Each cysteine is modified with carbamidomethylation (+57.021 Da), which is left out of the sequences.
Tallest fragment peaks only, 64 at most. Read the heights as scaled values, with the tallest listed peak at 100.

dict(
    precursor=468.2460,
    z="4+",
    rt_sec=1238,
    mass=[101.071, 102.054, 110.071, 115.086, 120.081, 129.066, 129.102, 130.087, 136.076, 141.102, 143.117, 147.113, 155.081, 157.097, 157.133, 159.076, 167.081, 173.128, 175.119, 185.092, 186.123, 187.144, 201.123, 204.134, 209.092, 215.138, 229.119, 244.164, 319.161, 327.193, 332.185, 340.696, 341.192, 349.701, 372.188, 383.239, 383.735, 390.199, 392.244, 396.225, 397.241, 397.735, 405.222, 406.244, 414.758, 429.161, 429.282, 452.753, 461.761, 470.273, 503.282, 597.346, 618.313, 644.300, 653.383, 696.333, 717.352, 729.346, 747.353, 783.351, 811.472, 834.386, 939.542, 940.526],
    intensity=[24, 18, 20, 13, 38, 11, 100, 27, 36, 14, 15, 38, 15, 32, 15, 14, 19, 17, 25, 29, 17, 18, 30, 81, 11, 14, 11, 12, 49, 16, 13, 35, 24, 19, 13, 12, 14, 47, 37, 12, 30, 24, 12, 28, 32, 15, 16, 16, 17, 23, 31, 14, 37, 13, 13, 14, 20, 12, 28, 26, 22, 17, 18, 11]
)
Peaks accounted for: 147.113 y1 +K, 204.134 y2 +G, 319.161 y3 +D, 390.199 y4 +A, 503.282 y5 +L, 618.313 y6 +D, 747.353 y7 +E, 834.386 y8 +S, 597.346 b5, 349.701 b6++ +T, 811.472 b7 +L, 406.244 b7++, 939.542 b8 +Q, 470.273 b8++, 129.102 y1-H2O, 130.087 y1-NH3, 186.123 y2-H2O, 372.188 y4-H2O, 729.346 y7-H2O, 340.696 b6-H2O++, 341.192 b6-NH3++, 397.241 b7-H2O++, 461.761 b8-NH3++, 157.097 internal PS-CO, 167.081 internal PS-H2O, 185.092 internal PS, 187.144 internal TL-CO, 201.123 internal DL-CO, 215.138 internal TL, 229.119 internal DL, 429.161 internal PSED, 101.071 imm Q, 102.054 imm E
Putative peptide: RKPSQTLQPSEDLADGK (confidence 0.99)
Molecular formula: C78H132N24O29; Intensity explained: 63%; Backbone bonds with an ion: 12 of 16; Residues whose order the peaks leave open: R1-Q5

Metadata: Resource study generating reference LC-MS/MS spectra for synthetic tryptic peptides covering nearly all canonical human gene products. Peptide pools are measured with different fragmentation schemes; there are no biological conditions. Fragmented by HCD. The sample consists of synthetic peptides.